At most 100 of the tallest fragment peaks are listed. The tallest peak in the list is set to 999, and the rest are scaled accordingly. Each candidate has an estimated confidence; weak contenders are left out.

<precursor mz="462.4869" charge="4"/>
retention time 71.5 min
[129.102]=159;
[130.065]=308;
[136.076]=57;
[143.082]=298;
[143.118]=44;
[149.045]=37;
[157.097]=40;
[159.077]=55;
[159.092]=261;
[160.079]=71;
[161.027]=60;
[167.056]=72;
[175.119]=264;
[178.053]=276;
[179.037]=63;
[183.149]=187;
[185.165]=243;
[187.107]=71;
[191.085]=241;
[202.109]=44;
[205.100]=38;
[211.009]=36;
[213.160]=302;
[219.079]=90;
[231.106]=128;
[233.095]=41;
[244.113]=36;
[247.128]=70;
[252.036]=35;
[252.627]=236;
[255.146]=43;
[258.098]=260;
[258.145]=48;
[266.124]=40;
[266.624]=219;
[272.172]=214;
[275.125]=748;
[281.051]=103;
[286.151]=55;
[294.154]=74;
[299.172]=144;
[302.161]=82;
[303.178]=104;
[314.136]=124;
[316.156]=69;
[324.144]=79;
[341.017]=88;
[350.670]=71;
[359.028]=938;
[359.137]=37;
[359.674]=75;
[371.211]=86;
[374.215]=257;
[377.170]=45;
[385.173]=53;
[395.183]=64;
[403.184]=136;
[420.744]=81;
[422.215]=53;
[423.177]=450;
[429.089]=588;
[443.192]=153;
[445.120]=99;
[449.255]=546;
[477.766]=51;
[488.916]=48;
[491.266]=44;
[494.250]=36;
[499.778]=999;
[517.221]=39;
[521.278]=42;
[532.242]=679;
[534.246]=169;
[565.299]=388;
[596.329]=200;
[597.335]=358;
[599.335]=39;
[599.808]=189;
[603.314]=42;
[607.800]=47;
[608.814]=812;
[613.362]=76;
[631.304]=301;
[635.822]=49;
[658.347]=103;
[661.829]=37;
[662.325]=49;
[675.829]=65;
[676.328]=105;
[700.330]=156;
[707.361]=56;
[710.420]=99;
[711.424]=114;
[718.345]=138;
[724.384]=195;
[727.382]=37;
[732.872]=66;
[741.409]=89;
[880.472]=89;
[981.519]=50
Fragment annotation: 175.119 y1 +R | 272.172 y2 +P | 741.409 y6 | 371.211 y6(2+) | 420.744 y7(2+) +V | 449.255 y8(2+) +G | 499.778 y9(2+) +T | 565.299 y10(2+) +M | 608.814 y11(2+) +S | 658.347 y12(2+) +V | 275.125 b2 +HH | 231.106 b3(2+) +W | 532.242 b4 +A | 266.624 b4(2+) | 631.304 b5 +V | 316.156 b5(2+) | 718.345 b6 +S | 359.674 b6(2+) | 255.146 y2-NH3 | 596.329 y5-NH3 | 724.384 y6-NH3 | 880.472 y8-NH3 | 981.519 y9-NH3 | 491.266 y9-NH3(2+) | 599.808 y11-H2O(2+) | 443.192 b3-H2O | 700.330 b6-H2O | 350.670 b6-H2O(2+) | 247.128 a2 | 603.314 a5 | 129.102 GV-CO internal | 157.097 GV internal | 159.077 TG internal | 187.107 VS internal | 191.085 SM-CO internal | 205.100 MT-CO internal | 219.079 SM internal | 233.095 MT internal | 258.145 AVS internal | 324.144 HW internal | 395.183 HWA internal | 494.250 HWAV internal | 159.092 imm(W)
Candidate peptides: {"HHWAVSMTGVQGQRPR": "99%"}
Mods: none
Molecular formula: C79H123N29O21S
Theoretical neutral mass: 1845.9169 Da
Share of listed intensity explained: 52%
Protein: 30s ribosomal protein S17-like protein (LtaPh_3538600, A0A640KTH7)
Taxon: Leishmania tarentolae
Measured neutral mass: 1845.918 Da

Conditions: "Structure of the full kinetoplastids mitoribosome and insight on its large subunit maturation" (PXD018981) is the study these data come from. Species listed for the study: Leishmania tarentolae and Trypanosoma cruzi cruzi. Peptides were produced with trypsin as the protease. Fragmentation was carried out by HCD, with Q Exactive as the instrument.